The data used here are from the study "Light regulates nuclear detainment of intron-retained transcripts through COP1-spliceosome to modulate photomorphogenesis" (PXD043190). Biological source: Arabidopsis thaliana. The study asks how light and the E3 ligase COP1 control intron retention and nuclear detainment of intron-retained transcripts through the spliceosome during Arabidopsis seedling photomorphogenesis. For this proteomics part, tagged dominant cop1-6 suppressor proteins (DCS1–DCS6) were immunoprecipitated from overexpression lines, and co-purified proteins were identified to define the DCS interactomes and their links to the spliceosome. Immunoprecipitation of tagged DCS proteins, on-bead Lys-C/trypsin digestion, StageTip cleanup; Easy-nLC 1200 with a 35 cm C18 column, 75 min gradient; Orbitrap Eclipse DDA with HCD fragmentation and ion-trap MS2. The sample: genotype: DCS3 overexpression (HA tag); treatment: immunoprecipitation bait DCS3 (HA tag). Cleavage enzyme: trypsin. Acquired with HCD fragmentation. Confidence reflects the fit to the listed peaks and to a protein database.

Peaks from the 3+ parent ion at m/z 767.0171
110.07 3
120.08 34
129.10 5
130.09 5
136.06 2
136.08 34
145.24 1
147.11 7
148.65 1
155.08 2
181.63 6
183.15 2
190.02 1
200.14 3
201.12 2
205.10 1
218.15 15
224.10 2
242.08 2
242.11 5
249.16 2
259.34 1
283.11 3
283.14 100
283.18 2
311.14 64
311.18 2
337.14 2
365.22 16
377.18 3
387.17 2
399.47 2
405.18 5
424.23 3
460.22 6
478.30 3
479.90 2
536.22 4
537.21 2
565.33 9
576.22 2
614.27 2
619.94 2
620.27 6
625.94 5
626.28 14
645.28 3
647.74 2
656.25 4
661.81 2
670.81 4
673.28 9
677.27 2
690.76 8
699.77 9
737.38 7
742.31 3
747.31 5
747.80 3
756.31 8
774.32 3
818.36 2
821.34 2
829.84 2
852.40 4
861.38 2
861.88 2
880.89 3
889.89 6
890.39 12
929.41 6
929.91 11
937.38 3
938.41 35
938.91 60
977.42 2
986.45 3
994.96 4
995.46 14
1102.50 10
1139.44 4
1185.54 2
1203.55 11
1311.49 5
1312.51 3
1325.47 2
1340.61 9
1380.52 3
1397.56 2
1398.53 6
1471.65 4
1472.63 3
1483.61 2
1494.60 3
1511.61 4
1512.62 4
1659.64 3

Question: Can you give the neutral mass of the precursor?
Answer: Neutral mass: 2298.029 Da; formula: (m/z − 1.00728) × 3.

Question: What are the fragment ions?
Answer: y1 = 147.11, y2 = 218.15, y3 = 365.22, y4 = 478.30, y5 = 565.33, y7 = 737.38, y10 = 1102.50, y11 = 1203.55, y12 = 1340.61, y12^2 = 670.81, y13 = 1471.65, y15^2 = 861.38, y16^2 = 889.89, y17^2 = 938.41, y17^3 = 625.94, y18^2 = 994.96, b2 = 311.14, b3 = 424.23, y1-H2O = 129.10, y1-NH3 = 130.09, y2-H2O = 200.14, y2-NH3 = 201.12, y11-H2O = 1185.54, y12-H2O^2 = 661.81, y16-H2O^2 = 880.89, y17-H2O^2 = 929.41, y17-NH3^2 = 929.91, y18-NH3^2 = 986.45, a2 = 283.14, int. PG = 155.08, int. PGS-H2O = 224.10, int. PGS = 242.11, int. PGSY = 405.18, int. PGSYM = 536.22, int. PGSYMH = 673.28, Imm-H = 110.07, Imm-F = 120.08, Imm-Y = 136.08, y15^2 isotope = 861.88, y16^2 isotope = 890.39, y17^2 isotope = 938.91

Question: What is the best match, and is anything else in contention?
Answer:
1. FYLPGSYMHTYSDGDSIFAK, probability 99%